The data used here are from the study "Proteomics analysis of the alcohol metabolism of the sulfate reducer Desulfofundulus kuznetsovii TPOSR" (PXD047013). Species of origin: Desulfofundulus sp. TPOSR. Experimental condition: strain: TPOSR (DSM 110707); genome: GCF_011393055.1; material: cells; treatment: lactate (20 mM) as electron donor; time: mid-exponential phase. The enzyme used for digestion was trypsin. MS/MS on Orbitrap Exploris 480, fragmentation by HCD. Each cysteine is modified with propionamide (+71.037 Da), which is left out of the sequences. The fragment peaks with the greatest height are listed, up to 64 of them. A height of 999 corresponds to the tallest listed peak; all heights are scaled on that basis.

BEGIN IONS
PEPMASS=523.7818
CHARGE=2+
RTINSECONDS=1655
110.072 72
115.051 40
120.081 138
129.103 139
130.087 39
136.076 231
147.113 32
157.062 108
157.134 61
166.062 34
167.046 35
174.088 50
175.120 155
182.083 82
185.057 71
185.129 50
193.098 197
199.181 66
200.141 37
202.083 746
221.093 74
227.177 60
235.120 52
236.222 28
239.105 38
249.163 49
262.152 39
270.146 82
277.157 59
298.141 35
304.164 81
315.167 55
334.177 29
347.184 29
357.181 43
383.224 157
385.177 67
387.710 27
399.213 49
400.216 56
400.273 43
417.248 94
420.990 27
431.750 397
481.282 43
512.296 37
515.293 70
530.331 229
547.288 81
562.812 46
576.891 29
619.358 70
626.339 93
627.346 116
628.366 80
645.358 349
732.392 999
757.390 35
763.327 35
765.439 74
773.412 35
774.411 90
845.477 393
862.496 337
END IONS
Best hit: SNISDLIER - 0.99
Chemical formula: C43H75N13O17; Precursor mass error: +8.3 ppm; Bonds covered: 7 of 8; Protein: Transcriptional regulator CtsR (SAMN02745219_02747, A0A1M6JYY4); Measured neutral mass: 1045.549 Da; Residues whose order the peaks leave open: S1-N2
Labelled peaks: {"a2": 174.09, "y1": 175.12, "b2-NH3": 185.06, "internal LI-CO": 199.18, "b2": 202.08, "internal LI": 227.18, "b3-NH3": 298.14, "y2": 304.16, "b3": 315.17, "b4-NH3": 385.18, "y3": 417.25, "y4": 530.33, "y5-H2O": 627.35, "y5": 645.36, "y6": 732.39, "y7": 845.48}
Probable second peptide in the scan: GYILYVPHIDKPR (3+, m/z 524.30): b2 221.09, b3 334.18, y4 515.29, y6 765.44, y7 862.50